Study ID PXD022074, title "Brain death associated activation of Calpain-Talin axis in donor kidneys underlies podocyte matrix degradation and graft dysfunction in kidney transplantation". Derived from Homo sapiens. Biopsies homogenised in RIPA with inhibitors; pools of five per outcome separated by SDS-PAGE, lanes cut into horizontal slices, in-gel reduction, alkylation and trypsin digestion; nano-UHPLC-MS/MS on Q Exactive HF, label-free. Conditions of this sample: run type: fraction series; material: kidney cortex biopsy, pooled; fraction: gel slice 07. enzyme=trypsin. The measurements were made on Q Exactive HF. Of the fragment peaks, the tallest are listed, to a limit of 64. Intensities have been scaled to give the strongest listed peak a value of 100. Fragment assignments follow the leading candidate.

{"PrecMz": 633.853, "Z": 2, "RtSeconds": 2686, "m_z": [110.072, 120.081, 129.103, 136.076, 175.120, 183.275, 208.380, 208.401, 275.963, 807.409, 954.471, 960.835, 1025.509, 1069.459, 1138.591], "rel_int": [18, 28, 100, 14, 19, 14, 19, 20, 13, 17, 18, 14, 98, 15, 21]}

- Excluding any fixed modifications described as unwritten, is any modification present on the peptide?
  Negative.

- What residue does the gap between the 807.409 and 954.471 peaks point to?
  Difference 147.062, in line with phenylalanine (F) (residue mass 147.068).

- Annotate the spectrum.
  y1 +R 175.12, y7 807.41, y8 +F 954.47, y9 +A 1025.51, y10 +L 1138.59, imm(F) 120.08

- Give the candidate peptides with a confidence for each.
  KLAFSNFGNLR
Confidence: 0.99

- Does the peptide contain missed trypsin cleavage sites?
  missed=1; after K1.

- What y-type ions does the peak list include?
  y1, y7, y8, y9 and y10.

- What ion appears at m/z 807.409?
  The peak at m/z 807.409 is y7: the last 7 residues (SNFGNLR), charge 1+.